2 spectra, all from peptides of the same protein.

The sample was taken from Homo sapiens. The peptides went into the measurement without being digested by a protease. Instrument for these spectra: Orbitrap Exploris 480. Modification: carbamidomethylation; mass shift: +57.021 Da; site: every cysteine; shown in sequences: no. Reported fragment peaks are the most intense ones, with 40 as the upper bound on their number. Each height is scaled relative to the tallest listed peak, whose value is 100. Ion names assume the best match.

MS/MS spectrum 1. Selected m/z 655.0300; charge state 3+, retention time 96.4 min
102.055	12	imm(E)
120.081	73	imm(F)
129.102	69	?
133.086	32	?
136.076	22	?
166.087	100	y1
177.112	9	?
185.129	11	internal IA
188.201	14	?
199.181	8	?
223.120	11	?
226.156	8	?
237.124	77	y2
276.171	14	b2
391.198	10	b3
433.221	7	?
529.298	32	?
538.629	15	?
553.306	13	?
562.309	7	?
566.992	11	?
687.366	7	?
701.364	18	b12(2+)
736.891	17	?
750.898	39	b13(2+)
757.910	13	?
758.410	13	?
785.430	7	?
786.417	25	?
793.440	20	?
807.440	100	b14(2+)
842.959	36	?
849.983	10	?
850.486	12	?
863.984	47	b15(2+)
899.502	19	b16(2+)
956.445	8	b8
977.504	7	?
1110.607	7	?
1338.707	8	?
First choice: FKDLGEEHFKGLVLIAF - 99%

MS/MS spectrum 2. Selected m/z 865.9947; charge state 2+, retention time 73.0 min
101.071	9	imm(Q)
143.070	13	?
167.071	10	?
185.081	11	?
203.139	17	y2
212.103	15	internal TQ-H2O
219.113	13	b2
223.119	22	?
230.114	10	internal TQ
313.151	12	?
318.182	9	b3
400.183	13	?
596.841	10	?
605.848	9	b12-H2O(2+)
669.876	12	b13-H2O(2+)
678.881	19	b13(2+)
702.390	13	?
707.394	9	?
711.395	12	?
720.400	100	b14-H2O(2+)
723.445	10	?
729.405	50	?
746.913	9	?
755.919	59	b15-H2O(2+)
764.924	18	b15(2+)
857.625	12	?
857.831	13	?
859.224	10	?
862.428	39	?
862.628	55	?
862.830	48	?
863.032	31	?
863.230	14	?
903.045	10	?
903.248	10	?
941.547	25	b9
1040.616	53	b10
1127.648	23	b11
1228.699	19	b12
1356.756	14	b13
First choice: FAVEGPKLVVSTQTALA - 99%

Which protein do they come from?
Albumin (ALB, P02769, Bos taurus).

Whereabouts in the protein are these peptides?
FKDLGEEHFKGLVLIAF (35-51), FAVEGPKLVVSTQTALA (591-607).

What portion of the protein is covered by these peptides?
Together they cover 34 out of 607 residues (6%).